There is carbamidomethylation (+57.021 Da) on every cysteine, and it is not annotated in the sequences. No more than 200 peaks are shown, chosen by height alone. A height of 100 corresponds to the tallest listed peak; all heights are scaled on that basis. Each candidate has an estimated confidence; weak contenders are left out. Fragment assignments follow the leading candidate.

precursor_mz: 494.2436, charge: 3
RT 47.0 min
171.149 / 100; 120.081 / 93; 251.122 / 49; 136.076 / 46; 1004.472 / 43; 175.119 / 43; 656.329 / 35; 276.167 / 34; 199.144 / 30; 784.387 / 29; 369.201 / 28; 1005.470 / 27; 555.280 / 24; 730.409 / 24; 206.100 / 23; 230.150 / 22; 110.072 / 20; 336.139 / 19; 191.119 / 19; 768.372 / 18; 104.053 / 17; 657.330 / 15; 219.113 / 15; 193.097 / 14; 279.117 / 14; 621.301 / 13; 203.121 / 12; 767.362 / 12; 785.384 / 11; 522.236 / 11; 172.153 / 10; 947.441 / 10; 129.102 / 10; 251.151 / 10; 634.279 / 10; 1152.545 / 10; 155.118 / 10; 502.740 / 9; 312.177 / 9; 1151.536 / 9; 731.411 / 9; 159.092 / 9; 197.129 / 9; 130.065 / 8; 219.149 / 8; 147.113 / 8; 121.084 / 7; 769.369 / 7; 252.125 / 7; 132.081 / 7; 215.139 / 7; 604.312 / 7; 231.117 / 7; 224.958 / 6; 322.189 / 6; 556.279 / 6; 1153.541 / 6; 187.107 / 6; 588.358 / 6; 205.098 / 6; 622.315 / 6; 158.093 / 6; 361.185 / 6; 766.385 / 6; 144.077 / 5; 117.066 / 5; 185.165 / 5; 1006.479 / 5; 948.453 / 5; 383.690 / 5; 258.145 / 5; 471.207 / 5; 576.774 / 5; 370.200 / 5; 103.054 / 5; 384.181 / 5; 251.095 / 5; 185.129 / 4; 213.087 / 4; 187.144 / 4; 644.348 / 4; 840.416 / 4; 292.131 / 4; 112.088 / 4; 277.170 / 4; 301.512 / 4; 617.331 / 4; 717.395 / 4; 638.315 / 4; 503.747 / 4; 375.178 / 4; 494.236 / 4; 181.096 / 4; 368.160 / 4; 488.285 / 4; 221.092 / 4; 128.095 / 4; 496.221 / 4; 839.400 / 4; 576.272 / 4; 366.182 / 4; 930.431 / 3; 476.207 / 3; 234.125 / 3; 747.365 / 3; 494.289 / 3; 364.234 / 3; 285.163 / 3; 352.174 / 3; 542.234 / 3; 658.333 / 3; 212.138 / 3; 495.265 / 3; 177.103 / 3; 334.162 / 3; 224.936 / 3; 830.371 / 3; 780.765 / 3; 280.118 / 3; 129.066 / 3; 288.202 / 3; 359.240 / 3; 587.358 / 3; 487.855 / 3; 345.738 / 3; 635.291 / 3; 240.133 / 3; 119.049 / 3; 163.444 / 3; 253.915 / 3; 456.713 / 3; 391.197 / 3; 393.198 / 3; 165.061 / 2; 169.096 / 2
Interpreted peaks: 175.119 is y(1) +R, 312.177 is y(2) +H, 369.201 is y(3) +G, 555.280 is y(4) +W, 656.329 is y(5) +T, 784.387 is y(6) +Q, 947.441 is y(7) +Y, 1004.472 is y(8) +G, 502.740 is y(8)²⁺, 1151.536 is y(9) +F, 576.272 is y(9)²⁺, 199.144 is b(2) +VV, 158.093 is y(1)-NH3, 352.174 is y(3)-NH3, 638.315 is y(5)-H2O, 767.362 is y(6)-NH3, 383.690 is y(6)-H2O²⁺, 384.181 is y(6)-NH3²⁺, 930.431 is y(7)-NH3, 171.149 is a(2), 177.103 is internal-FG-CO, 193.097 is internal-GY-CO, 203.121 is internal-VM-CO, 205.098 is internal-FG, 221.092 is internal-GY, 231.117 is internal-VM, 251.122 is internal-MF-CO, 279.117 is internal-MF, 292.131 is internal-YQ, 336.139 is internal-MFG, 368.160 is internal-FGY, 496.221 is internal-FGYQ, 104.053 is imm(M), 110.072 is imm(H), 112.088 is imm(R-NH3), 120.081 is imm(F), 136.076 is imm(Y), 159.092 is imm(W), 121.084 is imm(F) M+1, 172.153 is a(2) M+1, 252.125 is internal-MF-CO M+1, 280.118 is internal-MF M+1, 556.279 is y(4) M+1, 576.774 is y(9)²⁺ M+1, 657.330 is y(5) M+1, 658.333 is y(5) M+2, 785.384 is y(6) M+1, 1005.470 is y(8) M+1, 1006.479 is y(8) M+2, 1152.545 is y(9) M+1, 1153.541 is y(9) M+2
Best match: VVMFGYQTWGHR
Assignment confidence: very high, 99%
Formula: C69H97N19O16S | Precursor error: +0.6 ppm | Bond coverage: 10 of 11 | From protein: Methionyl-tRNA formyltransferase (OGH68_30800, A0ABY6IEU9) | Location: 3-14 | Neutral mass: 1479.709 Da

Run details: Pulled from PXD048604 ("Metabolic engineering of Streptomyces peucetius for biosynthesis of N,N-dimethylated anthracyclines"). The sample originates from Streptomyces peucetius subsp. caesius. The digest was prepared with trypsin. Instrument = Q Exactive HF; fragmentation = HCD.